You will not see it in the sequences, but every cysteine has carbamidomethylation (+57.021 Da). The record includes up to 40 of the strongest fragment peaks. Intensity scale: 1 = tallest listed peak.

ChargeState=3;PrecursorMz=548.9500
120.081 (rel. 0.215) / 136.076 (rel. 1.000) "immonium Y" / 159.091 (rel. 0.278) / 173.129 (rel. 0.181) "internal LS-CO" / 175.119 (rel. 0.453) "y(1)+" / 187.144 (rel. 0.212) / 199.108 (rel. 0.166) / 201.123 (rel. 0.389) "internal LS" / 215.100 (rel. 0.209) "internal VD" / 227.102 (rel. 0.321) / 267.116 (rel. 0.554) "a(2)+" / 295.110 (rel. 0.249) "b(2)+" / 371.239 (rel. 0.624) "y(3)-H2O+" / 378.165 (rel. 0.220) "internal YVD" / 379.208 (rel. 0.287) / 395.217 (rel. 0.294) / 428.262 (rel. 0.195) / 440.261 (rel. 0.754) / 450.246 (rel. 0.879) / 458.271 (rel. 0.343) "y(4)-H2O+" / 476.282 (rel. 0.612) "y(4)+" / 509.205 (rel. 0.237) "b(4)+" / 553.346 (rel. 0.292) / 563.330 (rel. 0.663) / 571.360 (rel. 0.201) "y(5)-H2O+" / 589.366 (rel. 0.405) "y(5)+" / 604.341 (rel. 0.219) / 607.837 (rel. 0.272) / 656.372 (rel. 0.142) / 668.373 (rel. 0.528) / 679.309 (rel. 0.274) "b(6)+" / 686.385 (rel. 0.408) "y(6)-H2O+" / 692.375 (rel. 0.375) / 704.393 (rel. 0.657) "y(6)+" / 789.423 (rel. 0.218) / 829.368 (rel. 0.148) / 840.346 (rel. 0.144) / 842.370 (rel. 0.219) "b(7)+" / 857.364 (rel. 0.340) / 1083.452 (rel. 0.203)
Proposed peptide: MYVDIGYVDLSTIR
Reliability: 99%
Alternatives: none found
PTMs: none
Calculated monoisotopic mass: 1643.8229 Da
Precursor mass error: +3.2 ppm
Measured neutral mass: 1643.828 Da

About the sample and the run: Species: Homo sapiens. Peptides were generated by digestion with trypsin. Peptides were fragmented with HCD.